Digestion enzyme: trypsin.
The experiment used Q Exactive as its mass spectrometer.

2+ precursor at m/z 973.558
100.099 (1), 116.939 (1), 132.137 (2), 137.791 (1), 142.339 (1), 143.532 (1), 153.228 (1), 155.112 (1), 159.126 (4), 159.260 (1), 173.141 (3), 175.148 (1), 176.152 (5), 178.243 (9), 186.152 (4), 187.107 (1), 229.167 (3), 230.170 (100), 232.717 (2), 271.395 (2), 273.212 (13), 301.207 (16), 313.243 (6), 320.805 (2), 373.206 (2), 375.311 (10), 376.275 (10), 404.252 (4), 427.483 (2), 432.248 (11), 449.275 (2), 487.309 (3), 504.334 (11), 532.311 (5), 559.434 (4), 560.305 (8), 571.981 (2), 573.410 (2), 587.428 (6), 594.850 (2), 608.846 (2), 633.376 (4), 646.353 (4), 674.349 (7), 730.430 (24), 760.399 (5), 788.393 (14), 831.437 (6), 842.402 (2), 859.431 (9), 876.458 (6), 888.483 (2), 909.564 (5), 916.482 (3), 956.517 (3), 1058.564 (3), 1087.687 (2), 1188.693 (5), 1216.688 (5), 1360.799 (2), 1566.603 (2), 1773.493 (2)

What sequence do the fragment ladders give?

In neutral form, the 2+ precursor at m/z 973.558 has a mass of 1945.101 Da.

y series read C-terminus first; origin at water plus a proton (19.018):
y1 376.275: +357.257 = K(+229.16)
y2 504.334: +128.059 = Q
y3 633.376: +129.042 = E
y4 730.430: +97.054 = P
y5 1087.687: +357.257 = K(+229.16)
End of the y ladder to MH+: 858.42 = a gap that this step does not resolve

The b ions, taken from the N-terminus, build up from a proton (1.007):
b1 301.207: +300.200 = A with the terminal +229.16
b2 432.248: +131.041 = M
b3 560.305: +128.057 = Q
b4 674.349: +114.044 = N
b5 788.393: +114.044 = N
b6 859.431: +71.038 = A
b7 1216.688: +357.257 = K(+229.16)

We match the spectrum to (tmt)-AMQNNAK(tmt)PEQK(tmt), calculated mass 1945.102 Da.

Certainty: very strong, 99%
Labelled peaks:
mz,ion
230.170,tag ion
730.430,y_4
301.207,b_1
788.393,b_5
273.212,a_1
504.334,y_2
432.248,b_2
376.275,y_1
859.431,b_6
560.305,b_3
674.349,b_4
831.437,a_6
1188.693,a_7
1216.688,b_7
532.311,a_3
760.399,a_5
646.353,a_4
404.252,a_2
633.376,y_3
487.309,y_2-NH3
608.846,b_7(2+)
1087.687,y_5
842.402,b_6-NH3